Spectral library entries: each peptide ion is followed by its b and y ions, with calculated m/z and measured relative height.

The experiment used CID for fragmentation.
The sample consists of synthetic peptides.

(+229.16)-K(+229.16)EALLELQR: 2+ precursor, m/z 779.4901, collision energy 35
303.178|4 y2
416.262|51 y3
450.800|22 b4++
507.342|28 b5++
545.304|11 y4
571.863|100 b6++
587.428|37 b1
628.405|54 b7++
658.388|11 y5
692.434|85 b8++
716.471|47 b2
787.508|15 b3
842.509|57 y7
900.592|31 b4
971.552|37 y8
1013.676|33 b5
1142.719|89 b6
1255.803|22 b7
1383.861|47 b8

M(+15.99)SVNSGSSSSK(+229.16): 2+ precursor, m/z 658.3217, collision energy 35
235.075|17 b2
334.143|28 b3
376.276|33 y1
448.186|28 b4
463.308|67 y2
535.218|33 b5
541.288|33 y9++
550.340|67 y3
592.240|22 b6
637.372|100 y4
679.272|6 b7
724.404|33 y5
766.304|11 b8
781.425|100 y6
853.336|11 b9
868.457|72 y7
940.368|11 b10
982.500|89 y8
1081.569|17 y9

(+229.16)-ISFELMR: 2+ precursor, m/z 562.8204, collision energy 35
175.119|21 y1
306.159|4 y2
343.254|29 b1
348.181|1 y5++
419.243|67 y3
430.286|14 b2
548.286|11 y4
577.355|11 b3
695.354|8 y5
706.397|100 b4
782.387|57 y6
819.481|79 b5
950.522|45 b6

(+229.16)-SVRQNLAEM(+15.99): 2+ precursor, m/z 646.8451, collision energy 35
464.282|8 b6++
499.801|17 b7++
564.322|100 b8++
572.372|17 b3
998.594|8 b7

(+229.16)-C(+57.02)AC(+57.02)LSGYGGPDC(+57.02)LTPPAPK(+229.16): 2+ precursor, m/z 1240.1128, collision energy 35
376.276|5 y1
461.238|2 b2
473.328|43 y2
544.366|9 y3
621.269|5 b3
641.418|11 y4
734.353|6 b4
738.471|100 y5
821.385|8 b5
839.519|9 y6
878.406|6 b6
952.603|3 y7
1041.469|19 b7
1098.491|11 b8
1112.634|17 y8
1155.512|13 b9
1324.713|5 y10
1367.592|30 b11
1381.735|6 y11
1438.756|9 y12
1527.623|4 b12
1601.819|2 y13
1640.707|13 b13
1658.841|5 y14
1741.755|62 b14
1745.873|3 y15
1838.807|1 b15

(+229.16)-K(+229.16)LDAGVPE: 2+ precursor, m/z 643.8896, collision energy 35
245.113|21 y2
443.792|4 b4++
472.240|42 y5
521.837|100 b6++
570.363|6 b7++
587.267|6 y6
815.539|5 b3
886.576|3 b4
943.598|5 b5
1042.666|48 b6

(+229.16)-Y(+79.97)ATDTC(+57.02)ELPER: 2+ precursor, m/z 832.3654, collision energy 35
304.162|4 y2
322.174|2 y5++
401.214|26 y3
402.189|6 y6++
452.713|9 y7++
473.200|18 b1
510.227|2 y8++
514.298|41 y4
544.237|11 b2
560.751|5 y9++
596.269|2 y10++
643.341|10 y5
645.285|9 b3
760.312|100 b4
803.372|21 y6
861.359|5 b5
904.419|89 y7
1019.446|9 y8
1021.390|5 b6
1120.494|12 y9
1150.432|36 b7
1191.531|14 y10
1263.517|35 b8
1489.612|15 b10

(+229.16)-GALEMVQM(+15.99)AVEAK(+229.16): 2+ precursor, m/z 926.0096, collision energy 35
358.229|20 b2
376.276|40 y1
447.313|73 y2
471.313|27 b3
576.355|60 y3
600.355|73 b4
675.424|40 y4
731.396|67 b5
746.461|33 y5
747.399|20 y11++
830.464|100 b6
893.496|33 y6
958.523|73 b7
1021.555|33 y7
1105.558|13 b8
1120.623|20 y8
1176.595|13 b9
1251.664|20 y9
1275.664|27 b10
1380.706|7 y10
1404.706|27 b11
1475.744|20 b12

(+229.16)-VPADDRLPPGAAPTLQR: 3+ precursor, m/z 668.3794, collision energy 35
329.239|14 b1
442.245|7 b6++
455.759|2 y9++
498.787|3 b7++
504.285|7 y10++
612.355|42 b4
614.362|5 y5
624.351|2 b10++
638.878|18 y12++
659.869|3 b11++
685.399|1 y6
695.388|5 b12++
696.391|100 y13++
727.382|7 b5
794.438|4 b14++
813.458|1 y8
837.950|57 y16++
850.980|3 b15++
910.510|4 y9
915.010|9 b16++
1007.563|11 y10
1120.647|3 y11

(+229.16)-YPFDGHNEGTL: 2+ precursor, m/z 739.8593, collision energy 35
393.234|25 b1
473.735|21 b6++
495.220|4 y9++
530.756|79 b7++
533.257|9 y5
595.277|100 b8++
623.788|91 b9++
637.355|11 b3
670.315|6 y6
674.312|85 b10++
727.337|25 y7
752.382|66 b4
809.403|15 b5
842.364|4 y8
946.462|43 b6
1060.505|9 b7
1086.485|25 y10
1189.548|4 b8

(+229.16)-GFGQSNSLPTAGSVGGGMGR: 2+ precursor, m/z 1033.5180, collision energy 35
420.202|2 y4
434.260|6 b2
477.224|3 y5
491.282|5 b3
534.245|11 y6
619.340|15 b4
633.314|6 y7
706.372|8 b5
720.346|6 y8
777.367|22 y9
788.381|1 y17++
820.415|24 b6
848.404|13 y10
890.426|6 y19++
907.447|44 b7
949.452|7 y11
1020.531|42 b8
1046.505|100 y12
1117.584|2 b9
1159.589|15 y13
1218.632|9 b10
1246.621|15 y14
1289.669|9 b11
1346.690|4 b12
1360.664|11 y15
1433.722|5 b13
1447.696|15 y16
1532.791|5 b14
1575.754|2 y17
1589.812|3 b15
1632.776|9 y18
1646.834|2 b16
1779.844|4 y19
1891.917|5 b19

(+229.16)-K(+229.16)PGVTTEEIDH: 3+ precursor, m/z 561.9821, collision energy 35
271.104|4 y2
294.218|6 b1++
384.188|2 y3
420.789|2 b4++
471.313|2 b5++
472.222|2 y8++
513.230|2 y4
521.837|2 b6++
549.259|4 y10++
586.358|10 b7++
587.428|8 b1
642.273|1 y5
650.879|40 b8++
707.421|19 b9++
743.321|1 y6
764.935|100 b10++
943.437|1 y8
1097.511|1 y10

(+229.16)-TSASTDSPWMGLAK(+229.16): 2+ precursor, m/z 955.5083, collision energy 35
331.218|5 b1
376.276|23 y1
418.250|6 b2
447.313|14 y2
489.287|11 b3
560.397|7 y3
576.319|7 b4
617.418|21 y4
677.367|6 b5
748.459|15 y5
790.403|1 y13++
792.394|100 b6
879.426|21 b7
934.538|10 y6
976.478|2 b8
1031.591|29 y7
1118.623|82 y8
1162.558|9 b9
1233.650|8 y9
1293.598|10 b10
1334.698|7 y10
1350.620|7 b11
1421.730|11 y11
1463.704|9 b12
1492.767|4 y12
1534.741|15 b13
1579.799|6 y13

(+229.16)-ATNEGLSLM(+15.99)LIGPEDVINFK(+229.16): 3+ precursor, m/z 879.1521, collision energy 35
301.207|3 b1
376.276|40 y1
425.273|5 y5++
516.298|6 b3
523.344|22 y2
547.308|22 y7++
595.835|49 y8++
624.345|71 y9++
637.387|50 y3
645.341|6 b4
680.887|20 y10++
702.362|7 b5
737.429|6 y11++
750.471|42 y4
810.947|4 y12++
815.446|100 b6
849.540|11 y5
867.489|18 y13++
902.478|6 b7
911.005|2 y14++
964.567|9 y6
967.547|3 y15++
1015.562|9 b8
1060.579|2 y17++
1162.598|8 b9
1190.662|32 y8
1247.683|73 y9
1275.682|13 b10
1360.767|4 y10
1388.766|54 b11
1445.787|14 b12
1542.840|1 b13